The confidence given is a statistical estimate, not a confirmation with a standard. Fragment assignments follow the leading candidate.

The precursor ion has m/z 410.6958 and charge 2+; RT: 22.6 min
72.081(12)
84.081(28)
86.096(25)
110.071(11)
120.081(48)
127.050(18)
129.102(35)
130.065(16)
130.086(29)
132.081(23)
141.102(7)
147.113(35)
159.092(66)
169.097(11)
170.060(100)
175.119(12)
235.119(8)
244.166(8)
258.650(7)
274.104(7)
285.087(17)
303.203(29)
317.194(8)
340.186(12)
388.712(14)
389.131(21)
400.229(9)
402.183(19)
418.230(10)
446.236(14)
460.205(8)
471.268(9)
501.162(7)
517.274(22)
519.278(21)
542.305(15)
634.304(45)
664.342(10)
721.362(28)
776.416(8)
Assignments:
  72.081 immonium V
  84.081 immonium K-NH3
  129.102 y1-H2O
  130.086 y1-NH3
  147.113 y1
  159.092 immonium W
  274.104 internal-TDG
  303.203 y3
  389.131 internal-DTDG
  402.183 prec-NH3 2+
  418.230 y4
  519.278 y5
  634.304 y6
Possible identities:
* WDTDGVK (0.99)
Chemical formula: C36H53N9O13 | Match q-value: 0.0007 | Order not shown by the fragments: G5-V6
Further peaks fit a co-eluting peptide: GDPAIPHAAPQR (3+), giving y1 175.119, y3 400.229, y4 471.268, y5 542.305, y7 776.416

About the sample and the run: Species sampled: Lathyrus oleraceus. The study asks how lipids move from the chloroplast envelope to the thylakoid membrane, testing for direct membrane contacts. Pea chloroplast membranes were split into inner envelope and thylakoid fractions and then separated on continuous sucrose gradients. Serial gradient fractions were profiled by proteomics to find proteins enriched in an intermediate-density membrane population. Conditions of this sample: material: chloroplast membrane fraction; extract: sucrose gradient membrane fraction, in-gel tryptic digest. Digestion of the proteins employed trypsin. What were the spectra measured on? Orbitrap Eclipse.